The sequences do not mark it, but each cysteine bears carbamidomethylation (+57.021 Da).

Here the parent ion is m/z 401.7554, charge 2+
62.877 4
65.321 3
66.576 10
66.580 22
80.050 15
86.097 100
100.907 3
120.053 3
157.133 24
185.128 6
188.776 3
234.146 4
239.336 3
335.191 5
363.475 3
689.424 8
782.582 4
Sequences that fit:
#1 IAGLITSK: secure
Modified residues: none
Formula: C36H67N9O11
Mass error: +0.3 ppm
Share of listed intensity explained: 66%
Bond coverage: 4 of 7
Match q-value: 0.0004
Protein match: Inosine-5'-monophosphate dehydrogenase (guaB, A0A060HU17)
Position in protein: 188-195
Taxon: Nitrososphaera viennensis
Measured neutral mass: 801.496 Da
Fragment ions:
| m/z | ion |
|---|---|
| 86.097 | immonium L/I |
| 157.133 | a(2) |
| 185.128 | b(2) |
| 234.146 | y(2) |
| 335.191 | y(3) |
| 689.424 | y(7) |

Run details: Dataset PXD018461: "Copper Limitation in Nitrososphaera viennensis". This sample is of Nitrososphaera viennensis EN76 origin. The sample: strain: EN76; material: cells; treatment: copper limitation (TETA chelator); time: 13 days; extract: TRIzol protein extract. Proteolysis: trypsin. MS/MS acquired on Q Exactive Plus. Peaks come from MaxQuant's processed lists, in which most multiply charged fragments are given as 1+.